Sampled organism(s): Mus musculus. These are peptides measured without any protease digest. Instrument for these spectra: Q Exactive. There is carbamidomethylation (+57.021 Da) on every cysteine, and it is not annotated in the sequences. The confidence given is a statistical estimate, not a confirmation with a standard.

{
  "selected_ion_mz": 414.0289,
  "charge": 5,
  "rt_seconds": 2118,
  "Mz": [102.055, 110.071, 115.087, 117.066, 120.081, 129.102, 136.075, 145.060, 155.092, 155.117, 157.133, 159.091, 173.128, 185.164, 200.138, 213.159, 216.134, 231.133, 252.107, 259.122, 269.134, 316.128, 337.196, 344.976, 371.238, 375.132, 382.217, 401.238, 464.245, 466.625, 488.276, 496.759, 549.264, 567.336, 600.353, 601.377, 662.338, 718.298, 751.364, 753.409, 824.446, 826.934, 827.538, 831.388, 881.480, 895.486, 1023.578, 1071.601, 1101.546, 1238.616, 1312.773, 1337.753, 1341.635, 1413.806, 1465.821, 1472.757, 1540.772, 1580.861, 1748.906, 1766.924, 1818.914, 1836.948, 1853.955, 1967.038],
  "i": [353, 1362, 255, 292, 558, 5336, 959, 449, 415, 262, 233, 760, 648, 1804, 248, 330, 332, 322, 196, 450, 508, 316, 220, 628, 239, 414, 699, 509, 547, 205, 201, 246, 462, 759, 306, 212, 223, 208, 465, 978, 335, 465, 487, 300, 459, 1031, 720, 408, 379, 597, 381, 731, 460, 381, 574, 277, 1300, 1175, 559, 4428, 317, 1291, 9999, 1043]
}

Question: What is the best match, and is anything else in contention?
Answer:
#1 VLSGEDKSNIKAAWGKIGGH-[-0.9840]: 0.99

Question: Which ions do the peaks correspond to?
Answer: 155.092 = y1, 269.134 = y3, 382.217 = y4, 567.336 = y6, 753.409 = y7, 824.446 = y8, 895.486 = y9, 1023.578 = y10, 1465.821 = y14, 1580.861 = y15, 1766.924 = y17, 1853.955 = y18, 1967.038 = y19, 213.159 = b2, 1748.906 = y17-H2O, 185.164 = a2, 117.066 = SG-CO internal, 145.060 = SG internal, 200.138 = KA internal, 216.134 = KS internal, 102.055 = imm(E), 110.071 = imm(H), 159.091 = imm(W)

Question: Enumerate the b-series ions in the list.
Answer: b2.